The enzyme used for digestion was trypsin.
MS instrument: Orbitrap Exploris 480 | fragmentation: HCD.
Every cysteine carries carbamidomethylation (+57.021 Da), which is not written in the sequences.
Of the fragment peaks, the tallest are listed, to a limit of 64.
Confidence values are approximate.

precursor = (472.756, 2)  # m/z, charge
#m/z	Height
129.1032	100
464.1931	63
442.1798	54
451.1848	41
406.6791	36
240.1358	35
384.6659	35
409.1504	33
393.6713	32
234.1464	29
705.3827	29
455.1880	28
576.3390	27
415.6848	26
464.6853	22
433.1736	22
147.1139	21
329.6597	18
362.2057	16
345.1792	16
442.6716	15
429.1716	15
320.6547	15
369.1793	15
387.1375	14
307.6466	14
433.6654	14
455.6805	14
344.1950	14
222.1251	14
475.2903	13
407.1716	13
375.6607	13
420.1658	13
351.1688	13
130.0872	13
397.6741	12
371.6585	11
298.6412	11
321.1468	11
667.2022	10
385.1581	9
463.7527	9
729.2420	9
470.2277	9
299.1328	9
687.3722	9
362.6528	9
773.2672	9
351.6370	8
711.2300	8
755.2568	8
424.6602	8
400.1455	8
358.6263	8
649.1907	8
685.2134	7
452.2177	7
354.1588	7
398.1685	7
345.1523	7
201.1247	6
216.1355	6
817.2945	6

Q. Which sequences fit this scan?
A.
1. (-17.03)-QKETIQSK | secure

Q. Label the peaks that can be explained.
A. y_1 = 147.11, y_2 = 234.15, y_3 = 362.21, y_4 = 475.29, y_5 = 576.34, y_6 = 705.38, b_2 = 240.14, b_3 = 369.18, b_4 = 470.23, y_1-H2O = 129.10, y_1-NH3 = 130.09, y_2-H2O = 216.14, y_3-H2O = 344.20, y_3-NH3 = 345.18, y_6-H2O = 687.37, b_2-H2O = 222.13, b_3-H2O = 351.17, b_4-H2O = 452.22, precursor-H2O++ = 463.75

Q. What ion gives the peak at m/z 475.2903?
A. Peak at m/z 475.2903, assigned y_4: the last 4 residues (IQSK), charge 1+.

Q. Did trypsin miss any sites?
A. Yes, 1: after K2.

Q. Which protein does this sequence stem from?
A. Heat shock 70 kDa protein cognate 4 (LOC113506423, A0A7E5WY23), residues 534 to 541; the same sequence is also encoded elsewhere (other genes: 2).